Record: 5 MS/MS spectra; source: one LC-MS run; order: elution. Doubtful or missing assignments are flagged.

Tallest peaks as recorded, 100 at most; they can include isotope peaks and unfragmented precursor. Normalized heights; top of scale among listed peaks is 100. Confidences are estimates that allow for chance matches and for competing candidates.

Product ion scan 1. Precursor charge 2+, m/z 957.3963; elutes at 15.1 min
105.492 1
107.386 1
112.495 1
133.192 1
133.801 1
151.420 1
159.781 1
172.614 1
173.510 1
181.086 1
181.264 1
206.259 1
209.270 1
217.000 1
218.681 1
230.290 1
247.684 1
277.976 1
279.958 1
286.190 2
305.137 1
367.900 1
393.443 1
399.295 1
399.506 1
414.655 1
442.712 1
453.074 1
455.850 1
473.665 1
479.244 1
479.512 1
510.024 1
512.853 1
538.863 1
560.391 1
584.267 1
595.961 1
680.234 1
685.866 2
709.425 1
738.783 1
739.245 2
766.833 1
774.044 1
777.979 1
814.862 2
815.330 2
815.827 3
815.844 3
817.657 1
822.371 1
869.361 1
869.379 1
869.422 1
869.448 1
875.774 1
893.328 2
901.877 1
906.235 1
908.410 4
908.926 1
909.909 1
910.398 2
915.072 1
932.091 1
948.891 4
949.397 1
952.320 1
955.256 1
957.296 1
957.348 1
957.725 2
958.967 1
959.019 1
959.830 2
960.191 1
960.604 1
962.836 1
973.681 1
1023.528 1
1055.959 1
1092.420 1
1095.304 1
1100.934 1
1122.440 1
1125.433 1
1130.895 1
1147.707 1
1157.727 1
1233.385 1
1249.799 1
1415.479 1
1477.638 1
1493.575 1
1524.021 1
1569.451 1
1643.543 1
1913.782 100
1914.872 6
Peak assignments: {"822.37": "y7", "1122.44": "y9 +Y[Phospho]G", "584.27": "b7", "1092.42": "b11", "908.41": "p-H3PO4^2+", "948.89": "p-NH3^2+", "1913.78": "p", "949.40": "p-NH3^2+ iso1"}
Potential peptides: {"GEVPGGSAHY[Phospho]GGPS[Phospho]PEKK": "35%", "GEVPGGS[Phospho]AHYGGPS[Phospho]PEKK": "20%"}
The site of the modification is ambiguous.

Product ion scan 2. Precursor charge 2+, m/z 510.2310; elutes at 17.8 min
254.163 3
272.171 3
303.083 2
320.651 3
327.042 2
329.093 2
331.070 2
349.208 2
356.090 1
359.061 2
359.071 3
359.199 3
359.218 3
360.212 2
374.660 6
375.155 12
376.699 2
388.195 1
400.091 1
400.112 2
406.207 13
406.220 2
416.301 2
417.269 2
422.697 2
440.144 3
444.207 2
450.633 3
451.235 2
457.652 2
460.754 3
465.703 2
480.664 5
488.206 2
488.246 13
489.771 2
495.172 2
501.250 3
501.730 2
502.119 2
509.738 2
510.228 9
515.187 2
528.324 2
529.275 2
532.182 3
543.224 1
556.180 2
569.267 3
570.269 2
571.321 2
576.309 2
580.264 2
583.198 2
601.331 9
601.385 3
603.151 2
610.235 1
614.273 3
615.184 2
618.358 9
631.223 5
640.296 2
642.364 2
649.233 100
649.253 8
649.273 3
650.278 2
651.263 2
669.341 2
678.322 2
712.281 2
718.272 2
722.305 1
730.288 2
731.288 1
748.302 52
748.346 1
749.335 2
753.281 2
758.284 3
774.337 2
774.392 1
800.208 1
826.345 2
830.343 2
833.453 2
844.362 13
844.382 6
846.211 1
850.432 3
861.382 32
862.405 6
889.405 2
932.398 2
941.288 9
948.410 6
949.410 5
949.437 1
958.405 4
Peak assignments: {"406.21": "y4", "649.23": "y5 +Y[Phospho]", "748.30": "y6 +V", "374.66": "y6^2+", "861.38": "y7 +L", "948.41": "y8 +S", "388.20": "y4-H2O", "631.22": "y5-H2O", "730.29": "y6-H2O", "844.36": "y7-NH3", "465.70": "y8-H2O^2+", "510.23": "p^2+", "543.22": "SLVY[Phospho] internal", "731.29": "y6-H2O iso1", "949.41": "y8 iso1"}
Potential peptides: {"ASLVY[Phospho]GSSR": "99%"}
Calculated mass: 1018.4485 Da | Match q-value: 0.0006 | Taxon: Homo sapiens

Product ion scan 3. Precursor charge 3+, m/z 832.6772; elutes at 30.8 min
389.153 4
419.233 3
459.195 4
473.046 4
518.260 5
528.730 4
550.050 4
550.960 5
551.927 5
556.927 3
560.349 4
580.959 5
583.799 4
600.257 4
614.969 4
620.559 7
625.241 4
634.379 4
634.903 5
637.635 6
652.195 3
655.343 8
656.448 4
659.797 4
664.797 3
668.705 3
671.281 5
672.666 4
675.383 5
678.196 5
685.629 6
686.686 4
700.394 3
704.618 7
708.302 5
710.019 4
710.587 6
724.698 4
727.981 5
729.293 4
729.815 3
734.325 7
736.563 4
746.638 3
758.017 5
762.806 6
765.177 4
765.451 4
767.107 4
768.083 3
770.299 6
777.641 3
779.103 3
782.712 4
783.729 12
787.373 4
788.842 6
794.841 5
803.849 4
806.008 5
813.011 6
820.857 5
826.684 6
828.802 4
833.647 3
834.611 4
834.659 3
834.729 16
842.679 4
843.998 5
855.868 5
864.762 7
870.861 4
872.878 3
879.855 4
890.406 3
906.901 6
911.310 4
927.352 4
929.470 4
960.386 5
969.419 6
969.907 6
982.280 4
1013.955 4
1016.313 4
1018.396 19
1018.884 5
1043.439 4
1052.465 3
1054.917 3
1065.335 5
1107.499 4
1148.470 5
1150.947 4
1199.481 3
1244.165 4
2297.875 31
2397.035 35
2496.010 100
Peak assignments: {"583.80": "y10^2+", "870.86": "y14^2+", "1018.40": "y17^2+ +GS[Phospho]A", "2297.88": "y19 +DF", "518.26": "b5", "2496.01": "p"}
Potential peptides: {"VVDFGS[Phospho]ATY[Phospho]DDEHHSTLVSTR": "70%"}

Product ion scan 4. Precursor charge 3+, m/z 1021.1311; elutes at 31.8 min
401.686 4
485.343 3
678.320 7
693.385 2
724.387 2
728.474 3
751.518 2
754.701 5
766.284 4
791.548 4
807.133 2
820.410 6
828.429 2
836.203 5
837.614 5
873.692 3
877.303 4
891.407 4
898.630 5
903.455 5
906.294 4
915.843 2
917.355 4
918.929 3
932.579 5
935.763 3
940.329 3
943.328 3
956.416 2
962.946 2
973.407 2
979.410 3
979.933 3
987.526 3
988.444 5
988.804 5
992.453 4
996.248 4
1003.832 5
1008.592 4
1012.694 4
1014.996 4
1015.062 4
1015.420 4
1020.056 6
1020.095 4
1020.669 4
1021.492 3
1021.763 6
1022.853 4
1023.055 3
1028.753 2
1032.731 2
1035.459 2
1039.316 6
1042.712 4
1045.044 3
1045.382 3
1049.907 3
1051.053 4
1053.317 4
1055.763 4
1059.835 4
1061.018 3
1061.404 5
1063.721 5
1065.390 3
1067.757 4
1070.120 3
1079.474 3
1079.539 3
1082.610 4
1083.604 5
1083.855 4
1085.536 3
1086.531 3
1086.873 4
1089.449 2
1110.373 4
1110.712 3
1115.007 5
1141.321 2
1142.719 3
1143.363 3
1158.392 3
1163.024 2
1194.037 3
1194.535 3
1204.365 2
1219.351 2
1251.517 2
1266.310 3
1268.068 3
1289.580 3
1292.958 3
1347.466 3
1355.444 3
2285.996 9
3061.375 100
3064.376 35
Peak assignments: {"485.34": "y4", "1035.46": "y20^2+", "2286.00": "y22 +DT", "891.41": "b8", "992.45": "b9 +T", "3061.38": "p"}
Potential peptides: {"VVDESFVDTSPTGPSSADATTSS[Phospho]EELPKK": "20%", "VVDESFVDTSPTGPSSADATTS[Phospho]SEELPKK": "15%", "VVDESFVDTSPTGPSSADATT[Phospho]SSEELPKK": "5%", "VVDESFVDTSPTGPSSADAT[Phospho]TSSEELPKK": "5%"}
The site of the modification is ambiguous.

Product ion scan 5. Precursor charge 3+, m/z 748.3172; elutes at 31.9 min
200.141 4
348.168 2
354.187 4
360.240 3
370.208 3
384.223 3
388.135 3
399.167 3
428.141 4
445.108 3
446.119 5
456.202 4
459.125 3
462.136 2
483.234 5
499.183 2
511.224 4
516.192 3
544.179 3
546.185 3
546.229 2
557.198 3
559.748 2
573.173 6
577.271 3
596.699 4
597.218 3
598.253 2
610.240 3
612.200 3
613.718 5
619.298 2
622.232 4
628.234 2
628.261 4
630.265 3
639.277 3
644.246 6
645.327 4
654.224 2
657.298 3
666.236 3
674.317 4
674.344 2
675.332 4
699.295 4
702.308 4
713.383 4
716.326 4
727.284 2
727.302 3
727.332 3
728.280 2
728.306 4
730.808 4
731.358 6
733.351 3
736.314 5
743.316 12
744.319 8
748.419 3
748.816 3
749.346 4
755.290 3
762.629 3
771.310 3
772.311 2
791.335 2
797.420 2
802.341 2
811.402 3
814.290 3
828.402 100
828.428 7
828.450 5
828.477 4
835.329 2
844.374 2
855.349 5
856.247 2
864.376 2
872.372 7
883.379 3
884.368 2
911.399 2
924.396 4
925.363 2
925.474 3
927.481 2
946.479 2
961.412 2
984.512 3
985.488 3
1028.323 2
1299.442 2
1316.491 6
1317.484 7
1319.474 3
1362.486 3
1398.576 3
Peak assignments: {"577.27": "y4", "674.32": "y5 +P", "731.36": "y6 +G", "828.40": "y7 +P", "927.48": "y8 +V", "864.38": "y16^2+", "872.37": "b9", "1316.49": "b13", "657.30": "y5-NH3", "791.34": "y15-NH3^2+", "499.18": "b5-NH3", "628.23": "b6-NH3", "727.28": "b7-NH3", "855.35": "b9-NH3", "1299.44": "b13-NH3", "459.13": "ASGY[Phospho] internal", "1317.48": "b13 iso1"}
Potential peptides: {"AENNSEVGASGY[Phospho]GVPGPTWDR": "80%", "AENNSEVGAS[Phospho]GYGVPGPTWDR": "5%"}
The site of the modification is ambiguous.
Taxon: Homo sapiens

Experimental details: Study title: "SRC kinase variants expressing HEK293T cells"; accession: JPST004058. Sample origin: Homo sapiens. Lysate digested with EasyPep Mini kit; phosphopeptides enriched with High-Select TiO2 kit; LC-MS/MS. Recorded for this sample: strain: HEK293T; material: cell lysate; extract: TiO2 phosphopeptide enrichment. Digestion enzyme: trypsin.